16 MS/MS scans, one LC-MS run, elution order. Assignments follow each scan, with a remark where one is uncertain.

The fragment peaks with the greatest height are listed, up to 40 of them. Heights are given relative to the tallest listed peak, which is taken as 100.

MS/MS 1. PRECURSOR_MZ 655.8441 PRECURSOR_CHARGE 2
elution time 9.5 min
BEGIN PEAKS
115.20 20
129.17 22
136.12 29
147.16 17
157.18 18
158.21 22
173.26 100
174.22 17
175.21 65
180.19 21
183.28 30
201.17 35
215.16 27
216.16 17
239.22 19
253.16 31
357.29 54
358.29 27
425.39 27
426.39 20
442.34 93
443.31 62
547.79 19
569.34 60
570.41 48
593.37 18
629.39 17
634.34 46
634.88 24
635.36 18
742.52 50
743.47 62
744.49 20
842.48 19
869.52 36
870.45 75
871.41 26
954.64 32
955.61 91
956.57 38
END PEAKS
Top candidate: TVRPDNGEPIGR
Match probability: 90%
Close rivals: n/a
Elemental formula: C54H91N19O19
Cleavages seen: 5 of 11
Specificity: one end was not made by the enzyme
Peak labels: {"175.21": "y1", "442.34": "y4", "742.52": "y7", "954.64": "y9", "201.17": "b2", "357.29": "b3", "569.34": "b5", "869.52": "b8", "157.18": "y1-H2O", "158.21": "y1-NH3", "215.16": "y2-NH3", "425.39": "y4-NH3", "183.28": "b2-H2O", "173.26": "a2"}

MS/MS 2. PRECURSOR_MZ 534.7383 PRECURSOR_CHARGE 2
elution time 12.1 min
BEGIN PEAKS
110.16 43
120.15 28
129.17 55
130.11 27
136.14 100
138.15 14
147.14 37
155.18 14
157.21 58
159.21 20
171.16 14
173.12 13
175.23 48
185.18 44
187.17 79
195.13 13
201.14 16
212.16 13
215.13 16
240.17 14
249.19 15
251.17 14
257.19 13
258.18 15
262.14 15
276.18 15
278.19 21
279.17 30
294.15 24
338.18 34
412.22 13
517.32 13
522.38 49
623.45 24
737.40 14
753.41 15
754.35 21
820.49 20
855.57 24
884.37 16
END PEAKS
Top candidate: IAMGDTADM(+15.99)K
Match probability: 60%
Close rivals: IAM(+15.99)GDTADMK (confidence 25%)
Positional isomers that this scan does not fully resolve.
Protein's organism: Apis mellifera
Peak labels under the best match: {"147.14": "y1", "294.15": "y2", "753.41": "y7", "884.37": "y8", "185.18": "b2", "129.17": "y1-H2O", "276.18": "y2-H2O", "157.21": "a2"}

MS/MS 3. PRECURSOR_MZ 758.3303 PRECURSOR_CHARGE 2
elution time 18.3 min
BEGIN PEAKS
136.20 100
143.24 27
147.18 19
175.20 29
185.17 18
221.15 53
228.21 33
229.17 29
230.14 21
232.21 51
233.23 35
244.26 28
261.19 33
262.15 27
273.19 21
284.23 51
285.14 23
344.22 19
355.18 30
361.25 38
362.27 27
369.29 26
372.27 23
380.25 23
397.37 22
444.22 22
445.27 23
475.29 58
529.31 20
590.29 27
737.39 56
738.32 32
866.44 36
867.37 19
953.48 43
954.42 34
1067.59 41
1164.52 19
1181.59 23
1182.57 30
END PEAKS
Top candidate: YGLNNSEFDNEGR isolated at M+1
Match probability: 99%
Close rivals: n/a
Elemental formula: C63H91N19O25
Cleavages seen: 11 of 12
Protein's organism: Apis mellifera
Peak labels: {"175.20": "y1", "232.21": "y2", "361.25": "y3", "475.29": "y4", "590.29": "y5", "737.39": "y6", "369.29": "y6^2+", "866.44": "y7", "953.48": "y8", "1067.59": "y9", "1181.59": "y10", "221.15": "b2", "344.22": "y3-NH3", "1164.52": "y10-NH3", "738.32": "y6 isotope", "867.37": "y7 isotope"}

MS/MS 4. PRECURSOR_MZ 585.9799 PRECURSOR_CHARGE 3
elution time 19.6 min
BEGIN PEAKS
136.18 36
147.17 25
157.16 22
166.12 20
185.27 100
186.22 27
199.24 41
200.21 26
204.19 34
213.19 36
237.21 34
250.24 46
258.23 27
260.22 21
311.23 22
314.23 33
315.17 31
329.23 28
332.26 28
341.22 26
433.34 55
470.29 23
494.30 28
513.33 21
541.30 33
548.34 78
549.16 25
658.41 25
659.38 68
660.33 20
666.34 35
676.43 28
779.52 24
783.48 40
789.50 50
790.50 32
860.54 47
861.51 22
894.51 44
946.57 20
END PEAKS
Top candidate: VIQEAQNIAIQN(+0.98)TQGK
Match probability: 98%
Close rivals: n/a
Elemental formula: C74H126N22O27
Cleavages seen: 12 of 15
Protein's organism: Apis mellifera
Peak labels: {"147.17": "y1", "204.19": "y2", "332.26": "y3", "433.34": "y4", "548.34": "y5", "676.43": "y6", "789.50": "y7", "860.54": "y8", "213.19": "b2", "341.22": "b3", "470.29": "b4", "783.48": "b7", "314.23": "y3-H2O", "658.41": "y6-H2O", "659.38": "y6-NH3", "185.27": "a2", "513.33": "a5", "541.30": "b5 or b10^2+", "549.16": "y5 isotope", "660.33": "y6-NH3 isotope", "790.50": "y7 isotope", "861.51": "y8 isotope"}

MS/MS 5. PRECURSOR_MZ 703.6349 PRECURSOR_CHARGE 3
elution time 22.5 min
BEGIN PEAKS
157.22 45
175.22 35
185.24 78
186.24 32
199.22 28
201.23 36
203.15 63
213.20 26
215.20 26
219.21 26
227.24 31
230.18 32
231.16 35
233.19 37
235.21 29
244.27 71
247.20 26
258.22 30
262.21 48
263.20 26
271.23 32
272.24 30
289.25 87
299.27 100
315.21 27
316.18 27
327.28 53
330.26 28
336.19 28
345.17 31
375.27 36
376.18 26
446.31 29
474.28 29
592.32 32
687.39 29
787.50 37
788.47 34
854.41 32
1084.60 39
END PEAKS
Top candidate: no confident match

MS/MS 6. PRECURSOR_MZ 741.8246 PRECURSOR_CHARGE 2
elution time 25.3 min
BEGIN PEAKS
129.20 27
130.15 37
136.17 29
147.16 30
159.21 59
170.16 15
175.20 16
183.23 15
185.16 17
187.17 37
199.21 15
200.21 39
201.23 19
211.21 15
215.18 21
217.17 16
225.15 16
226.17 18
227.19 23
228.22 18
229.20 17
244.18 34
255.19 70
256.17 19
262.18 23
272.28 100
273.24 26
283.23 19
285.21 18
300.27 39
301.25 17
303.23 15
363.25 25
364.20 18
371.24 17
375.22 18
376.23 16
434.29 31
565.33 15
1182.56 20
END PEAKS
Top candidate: WLMNEDQMATDK isolated at M+1
Match probability: 99%
Close rivals: n/a
Elemental formula: C62H96N16O22S2
Cleavages seen: 6 of 11
Protein's organism: Apis mellifera
Peak labels: {"147.16": "y1", "262.18": "y2", "363.25": "y3", "434.29": "y4", "565.33": "y5", "1182.56": "y10", "300.27": "b2", "129.20": "y1-H2O", "130.15": "y1-NH3", "244.18": "y2-H2O", "283.23": "b2-NH3", "272.28": "a2"}

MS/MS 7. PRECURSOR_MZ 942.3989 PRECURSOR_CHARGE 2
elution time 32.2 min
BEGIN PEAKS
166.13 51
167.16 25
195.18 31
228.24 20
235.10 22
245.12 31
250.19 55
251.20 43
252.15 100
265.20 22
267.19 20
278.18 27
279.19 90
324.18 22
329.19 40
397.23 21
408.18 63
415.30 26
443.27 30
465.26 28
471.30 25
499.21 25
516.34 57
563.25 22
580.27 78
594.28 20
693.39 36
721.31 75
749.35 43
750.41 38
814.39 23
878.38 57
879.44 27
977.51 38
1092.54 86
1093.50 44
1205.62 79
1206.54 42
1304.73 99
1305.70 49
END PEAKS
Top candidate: YDEFGHEVDLVHNYM(+15.99)
Match probability: 99%
Close rivals: n/a
Elemental formula: C84H114N20O28S
Cleavages seen: 11 of 14
Protein's organism: Apis mellifera
Specificity: one end was not made by the enzyme
Peak labels: {"166.13": "y1", "329.19": "y2", "443.27": "y3", "580.27": "y4", "279.19": "b2", "408.18": "b3", "749.35": "b6", "878.38": "b7", "977.51": "b8", "1092.54": "b9", "1205.62": "b10", "1304.73": "b11", "563.25": "y4-NH3", "594.28": "b5-H2O", "879.44": "b7 isotope", "1093.50": "b9 isotope", "1206.54": "b10 isotope", "1305.70": "b11 isotope"}

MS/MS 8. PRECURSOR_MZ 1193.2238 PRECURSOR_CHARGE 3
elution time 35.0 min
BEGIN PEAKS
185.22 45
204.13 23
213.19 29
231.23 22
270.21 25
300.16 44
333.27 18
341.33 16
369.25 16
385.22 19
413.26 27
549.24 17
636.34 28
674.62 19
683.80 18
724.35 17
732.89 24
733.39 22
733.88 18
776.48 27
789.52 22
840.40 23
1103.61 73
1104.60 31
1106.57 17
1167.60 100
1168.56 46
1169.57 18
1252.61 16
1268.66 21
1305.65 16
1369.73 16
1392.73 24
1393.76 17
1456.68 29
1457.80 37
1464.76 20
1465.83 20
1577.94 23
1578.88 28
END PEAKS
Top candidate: VLGVDDQQHNQTEIITESISTTPTEGM(+15.99)SSEGEK isolated at M+1
Match probability: 90%
Close rivals: n/a
Elemental formula: C146H238N40O62S
Cleavages seen: 15 of 32
Protein's organism: Apis mellifera
Peak labels: {"333.27": "y3", "549.24": "y5", "636.34": "y6", "840.40": "y8", "1167.60": "y11", "1268.66": "y12", "1369.73": "y13", "1456.68": "y14", "1103.61": "y30^3+", "213.19": "b2", "270.21": "b3", "369.25": "b4", "300.16": "b6^2+", "1106.57": "b10", "1464.76": "b13", "732.89": "b13^2+", "1577.94": "b14", "789.52": "b14^2+", "185.22": "a2", "341.33": "a4", "1168.56": "y11 isotope", "1465.83": "b13 isotope", "1578.88": "b14 isotope"}

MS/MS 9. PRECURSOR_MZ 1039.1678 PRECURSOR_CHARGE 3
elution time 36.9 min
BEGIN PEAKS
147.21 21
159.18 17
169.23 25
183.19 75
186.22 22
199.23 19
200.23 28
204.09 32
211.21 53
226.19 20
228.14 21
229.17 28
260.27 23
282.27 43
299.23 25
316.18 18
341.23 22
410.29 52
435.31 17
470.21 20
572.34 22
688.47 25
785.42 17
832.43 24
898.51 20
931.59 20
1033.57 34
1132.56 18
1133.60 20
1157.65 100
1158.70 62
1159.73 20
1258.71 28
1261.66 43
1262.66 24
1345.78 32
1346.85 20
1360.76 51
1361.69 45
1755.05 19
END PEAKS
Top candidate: KDDNVMESNVEVPLAQSTPENESNNIIK isolated at M+1
Match probability: 99%
Close rivals: n/a
Elemental formula: C129H212N36O51S
Cleavages seen: 12 of 27
Protein's organism: Apis mellifera
Peak labels: {"147.21": "y1", "260.27": "y2", "688.47": "y6", "931.59": "y8", "1157.65": "y10", "1258.71": "y11", "1345.78": "y12", "1755.05": "y16", "572.34": "b5", "832.43": "b7", "1132.56": "b10", "1261.66": "b11", "1360.76": "b12", "226.19": "b2-H2O", "341.23": "b3-H2O", "228.14": "b4-H2O^2+", "1158.70": "y10 isotope", "1262.66": "b11 isotope", "1346.85": "y12 isotope", "1361.69": "b12 isotope"}

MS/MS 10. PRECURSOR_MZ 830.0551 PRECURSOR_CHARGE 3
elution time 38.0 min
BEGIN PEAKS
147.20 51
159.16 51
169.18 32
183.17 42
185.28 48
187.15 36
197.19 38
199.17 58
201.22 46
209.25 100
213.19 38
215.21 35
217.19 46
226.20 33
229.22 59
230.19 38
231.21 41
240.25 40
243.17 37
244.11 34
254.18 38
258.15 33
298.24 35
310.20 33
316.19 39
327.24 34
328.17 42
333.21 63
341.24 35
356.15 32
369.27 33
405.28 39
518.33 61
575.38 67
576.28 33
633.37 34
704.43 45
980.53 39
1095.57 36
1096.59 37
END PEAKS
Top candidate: HAPVGLTEESEQLDFEADGQWK isolated at M+2
Match probability: 99%
Close rivals: n/a
Elemental formula: C109H160N28O39
Cleavages seen: 10 of 21
Protein's organism: Apis mellifera
Peak labels: {"147.20": "y1", "333.21": "y2", "518.33": "y4", "633.37": "y5", "704.43": "y6", "980.53": "y8", "1095.57": "y9", "209.25": "b2", "405.28": "b4", "575.38": "b6", "159.16": "imm. W", "576.28": "b6 isotope"}

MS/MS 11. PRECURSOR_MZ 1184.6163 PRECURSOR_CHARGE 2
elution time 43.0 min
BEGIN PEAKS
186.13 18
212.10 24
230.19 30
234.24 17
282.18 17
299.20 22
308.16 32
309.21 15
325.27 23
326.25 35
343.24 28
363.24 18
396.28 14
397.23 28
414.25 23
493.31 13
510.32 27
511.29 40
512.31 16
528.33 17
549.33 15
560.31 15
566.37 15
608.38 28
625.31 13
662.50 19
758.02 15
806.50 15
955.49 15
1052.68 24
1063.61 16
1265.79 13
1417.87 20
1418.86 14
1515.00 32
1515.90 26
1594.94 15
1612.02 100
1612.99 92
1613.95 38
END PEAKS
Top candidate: QTLANPMPPPASVLTSSDVNISK isolated at M+1
Match probability: 99%
Close rivals: n/a
Elemental formula: C102H171N27O35S
Cleavages seen: 9 of 22
Protein's organism: Apis mellifera
Peak labels: {"234.24": "y2", "560.31": "y5", "1063.61": "y10", "1515.00": "y15", "758.02": "y15^2+", "1612.02": "y16", "806.50": "y16^2+", "230.19": "b2", "343.24": "b3", "414.25": "b4", "528.33": "b5", "1594.94": "y16-NH3", "212.10": "b2-H2O", "325.27": "b3-H2O", "326.25": "b3-NH3", "396.28": "b4-H2O", "397.23": "b4-NH3", "510.32": "b5-H2O", "511.29": "b5-NH3", "608.38": "b6-NH3", "625.31": "b6 or y12^2+", "1417.87": "y14 or b14", "512.31": "b5-NH3 isotope", "1515.90": "y15 isotope", "1612.99": "y16 isotope"}

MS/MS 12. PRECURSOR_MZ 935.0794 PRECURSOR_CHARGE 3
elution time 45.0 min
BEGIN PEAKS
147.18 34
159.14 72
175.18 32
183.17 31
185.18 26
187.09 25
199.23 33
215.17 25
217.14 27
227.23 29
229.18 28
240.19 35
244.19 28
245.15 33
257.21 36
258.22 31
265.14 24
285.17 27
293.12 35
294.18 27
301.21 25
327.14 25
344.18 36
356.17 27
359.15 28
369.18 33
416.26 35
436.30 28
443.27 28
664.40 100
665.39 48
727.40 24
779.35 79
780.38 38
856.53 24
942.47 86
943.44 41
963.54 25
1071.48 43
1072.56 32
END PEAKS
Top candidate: GGWDPTLQQEIVDEYEYDGGNSSSR isolated at M+1
Match probability: 90%
Close rivals: n/a
Elemental formula: C119H172N32O47
Cleavages seen: 9 of 24
Peak labels: {"175.18": "y1", "436.30": "y4", "664.40": "y7", "779.35": "y8", "942.47": "y9", "1071.48": "y10", "301.21": "b3", "416.26": "b4", "727.40": "b7", "244.19": "y2-H2O", "159.14": "imm. W", "665.39": "y7 isotope", "780.38": "y8 isotope", "943.44": "y9 isotope", "1072.56": "y10 isotope"}

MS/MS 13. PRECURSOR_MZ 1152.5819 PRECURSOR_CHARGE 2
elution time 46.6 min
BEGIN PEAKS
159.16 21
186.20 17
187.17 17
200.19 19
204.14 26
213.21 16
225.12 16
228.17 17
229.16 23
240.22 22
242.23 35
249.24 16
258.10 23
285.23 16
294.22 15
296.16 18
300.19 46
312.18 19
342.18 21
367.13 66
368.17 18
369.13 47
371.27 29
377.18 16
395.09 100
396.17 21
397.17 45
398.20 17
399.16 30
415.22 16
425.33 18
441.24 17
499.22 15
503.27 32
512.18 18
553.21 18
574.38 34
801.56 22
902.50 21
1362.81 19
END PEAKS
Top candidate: LQEENNTLSMQLTNLADLQK isolated at M+1
Match probability: 90%
Close rivals: n/a
Elemental formula: C96H163N27O36S
Cleavages seen: 5 of 19
Protein's organism: Apis mellifera
Peak labels: {"503.27": "y4", "574.38": "y5", "801.56": "y7", "242.23": "b2", "371.27": "b3", "225.12": "b2-NH3", "902.50": "y8 or y16^2+"}

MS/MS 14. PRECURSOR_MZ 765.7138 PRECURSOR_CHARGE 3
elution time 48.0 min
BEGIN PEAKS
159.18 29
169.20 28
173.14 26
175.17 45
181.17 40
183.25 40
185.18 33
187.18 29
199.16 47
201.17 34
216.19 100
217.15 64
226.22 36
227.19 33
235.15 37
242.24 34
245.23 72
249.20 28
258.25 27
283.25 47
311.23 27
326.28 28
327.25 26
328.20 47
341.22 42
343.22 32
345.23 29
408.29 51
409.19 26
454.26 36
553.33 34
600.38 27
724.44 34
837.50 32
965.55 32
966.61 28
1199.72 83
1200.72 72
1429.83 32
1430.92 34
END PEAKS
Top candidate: SQEPFYITEPHQIFSFPAR isolated at M+1
Match probability: 99%
Close rivals: n/a
Elemental formula: C108H152N26O30
Cleavages seen: 9 of 18
Protein's organism: Apis mellifera
Peak labels: {"175.17": "y1", "343.22": "y3", "724.44": "y6", "837.50": "y7", "965.55": "y8", "1199.72": "y10", "600.38": "y10^2+", "1429.83": "y12", "216.19": "b2", "345.23": "b3", "173.14": "b3^2+", "326.28": "y3-NH3", "199.16": "b2-NH3", "328.20": "b3-NH3", "1200.72": "y10 isotope", "1430.92": "y12 isotope"}

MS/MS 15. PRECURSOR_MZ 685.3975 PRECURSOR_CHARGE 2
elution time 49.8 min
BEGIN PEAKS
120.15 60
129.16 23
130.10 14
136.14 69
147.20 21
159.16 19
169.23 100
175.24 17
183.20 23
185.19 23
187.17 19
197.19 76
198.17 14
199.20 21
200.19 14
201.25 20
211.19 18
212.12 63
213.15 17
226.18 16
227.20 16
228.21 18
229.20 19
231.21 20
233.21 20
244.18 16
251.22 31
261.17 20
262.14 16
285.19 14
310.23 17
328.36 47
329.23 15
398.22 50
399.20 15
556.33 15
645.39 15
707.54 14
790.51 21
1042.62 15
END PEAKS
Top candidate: IHFPLVTYAPVI
Match probability: 99%
Close rivals: n/a
Elemental formula: C69H104N14O15
Cleavages seen: 5 of 11
Specificity: one end was not made by the enzyme
Peak labels: {"231.21": "y2", "328.36": "y3", "251.22": "b2", "398.22": "b3", "707.54": "b6", "1042.62": "b9", "310.23": "y3-H2O", "645.39": "y6-H2O", "233.21": "b2-H2O", "790.51": "b7-H2O", "120.15": "imm. F", "136.14": "imm. Y"}

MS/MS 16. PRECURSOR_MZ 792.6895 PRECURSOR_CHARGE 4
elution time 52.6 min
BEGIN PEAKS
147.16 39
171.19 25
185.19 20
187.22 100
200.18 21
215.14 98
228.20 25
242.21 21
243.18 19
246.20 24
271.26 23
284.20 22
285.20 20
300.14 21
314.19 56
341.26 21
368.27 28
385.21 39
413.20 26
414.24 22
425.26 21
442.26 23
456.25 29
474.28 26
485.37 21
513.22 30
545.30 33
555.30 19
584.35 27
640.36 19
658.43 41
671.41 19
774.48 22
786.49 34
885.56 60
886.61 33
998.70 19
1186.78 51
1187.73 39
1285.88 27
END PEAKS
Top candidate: TLVAGAASSQEQLAVAAQNAVSTIVQLAEVVK isolated at M+1
Match probability: 98%
Close rivals: n/a
Elemental formula: C137H236N38O47
Cleavages seen: 17 of 31
Protein's organism: Apis mellifera
Peak labels: {"147.16": "y1", "246.20": "y2", "474.28": "y4", "545.30": "y5", "658.43": "y6", "786.49": "y7", "885.56": "y8", "998.70": "y9", "1186.78": "y11", "1285.88": "y12", "215.14": "b2", "314.19": "b3", "385.21": "b4", "442.26": "b5", "513.22": "b6", "584.35": "b7", "671.41": "b8", "228.20": "y2-H2O", "456.25": "y4-H2O", "640.36": "y6-H2O", "368.27": "b4-NH3", "425.26": "b5-NH3", "187.22": "a2", "886.61": "y8 isotope", "1187.73": "y11 isotope"}

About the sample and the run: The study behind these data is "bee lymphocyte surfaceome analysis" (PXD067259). The sample was prepared from Apis mellifera. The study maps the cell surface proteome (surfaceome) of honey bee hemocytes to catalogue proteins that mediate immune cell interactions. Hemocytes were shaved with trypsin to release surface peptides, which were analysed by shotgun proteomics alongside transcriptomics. The sample: material: hemocytes; extract: cell-surface tryptic shaving peptides. The protease used was trypsin. The fragmentation method was HCD, and the measurements were made on Orbitrap Exploris 240. Fragment masses are of low resolution, good to about 0.5 m/z.